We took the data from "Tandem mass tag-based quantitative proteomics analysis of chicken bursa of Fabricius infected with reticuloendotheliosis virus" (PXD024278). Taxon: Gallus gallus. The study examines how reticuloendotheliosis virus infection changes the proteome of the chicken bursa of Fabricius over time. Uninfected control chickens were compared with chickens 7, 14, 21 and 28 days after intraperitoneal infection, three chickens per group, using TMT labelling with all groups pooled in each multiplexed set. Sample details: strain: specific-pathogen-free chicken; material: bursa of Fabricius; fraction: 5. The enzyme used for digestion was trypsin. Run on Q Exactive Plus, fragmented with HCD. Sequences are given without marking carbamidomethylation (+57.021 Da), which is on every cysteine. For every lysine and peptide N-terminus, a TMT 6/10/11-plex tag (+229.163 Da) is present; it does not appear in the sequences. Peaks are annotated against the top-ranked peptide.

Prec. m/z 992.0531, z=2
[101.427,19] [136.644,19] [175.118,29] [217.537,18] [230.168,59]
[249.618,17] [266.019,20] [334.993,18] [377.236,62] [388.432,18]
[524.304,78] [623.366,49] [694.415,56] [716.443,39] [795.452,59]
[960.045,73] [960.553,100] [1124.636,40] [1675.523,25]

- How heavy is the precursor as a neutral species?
  1982.092 Da [(m/z − 1.00728) × 2].

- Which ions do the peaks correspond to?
  - 175.118: y1 +R
- 716.443: y6
- 377.236: b1 +F
- 524.304: b2 +F
- 623.366: b3 +V
- 694.415: b4 +A
- 795.452: b5 +T
- 1124.636: y10-CH4SO
- 960.045: precursor-CH4SO++
- 230.168: tag ion
- 960.553: precursor-CH4SO++ isotope

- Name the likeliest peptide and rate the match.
  1. FFVATPVM[+15.9949]EPAFIIR - 99%

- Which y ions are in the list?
  y1 and y6.

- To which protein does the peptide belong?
  Myosin IXB (MYO9B, A0A8V1AFP8), residues 619 to 633.

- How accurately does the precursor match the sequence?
  The calculated value is m/z 992.0524, and the resulting error is +0.7 ppm.

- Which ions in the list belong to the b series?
  b1, b2, b3, b4 and b5.